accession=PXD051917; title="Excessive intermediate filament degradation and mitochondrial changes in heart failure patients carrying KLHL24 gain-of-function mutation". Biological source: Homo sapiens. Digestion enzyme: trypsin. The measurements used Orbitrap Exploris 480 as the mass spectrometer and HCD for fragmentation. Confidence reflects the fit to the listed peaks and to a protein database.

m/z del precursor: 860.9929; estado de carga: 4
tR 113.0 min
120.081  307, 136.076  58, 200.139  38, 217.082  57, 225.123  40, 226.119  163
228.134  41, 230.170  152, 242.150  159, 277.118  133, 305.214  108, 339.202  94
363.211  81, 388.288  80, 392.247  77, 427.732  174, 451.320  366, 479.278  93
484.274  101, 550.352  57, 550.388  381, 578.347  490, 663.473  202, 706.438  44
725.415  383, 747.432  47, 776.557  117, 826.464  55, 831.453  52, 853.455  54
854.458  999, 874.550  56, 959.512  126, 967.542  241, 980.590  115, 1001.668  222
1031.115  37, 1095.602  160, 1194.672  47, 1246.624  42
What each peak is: y1 451.320, y2 550.388, y3 663.473, y4 776.557, y6 1001.668, y10 2+ 874.550, y12 2+ 980.590, y13 2+ 1031.115, b1 392.247, b2 479.278, b3 578.347, b4 725.415, b5 854.458, b6 967.542, b7 1095.602, b8 1194.672, a3 550.352, a5 826.464, internal QV-CO 200.139, internal DT 217.082, internal QP 226.119, internal QV 228.134, internal LQ 242.150, internal FE 277.118, internal PQL 339.202, internal GEK(+304.21)Q 747.432, internal PDGEK(+304.21) 831.453, internal PDGEK(+304.21)Q 959.512, F immonium 120.081, tag ion 305.214
Top candidate: (+304.21)-SSVFELQVADTPDGEK(+304.21)QPQLIVK(+304.21) [near certain, 99%]
Chemical formula: C136[13C]21H257N31[15N]6O47
Precursor error: +1.2 ppm
Matched intensity: 87%
Observed mass: 3439.942 Da
Order taken from the database: A9-D10, P12-D13, G14-Q17, P18-Q19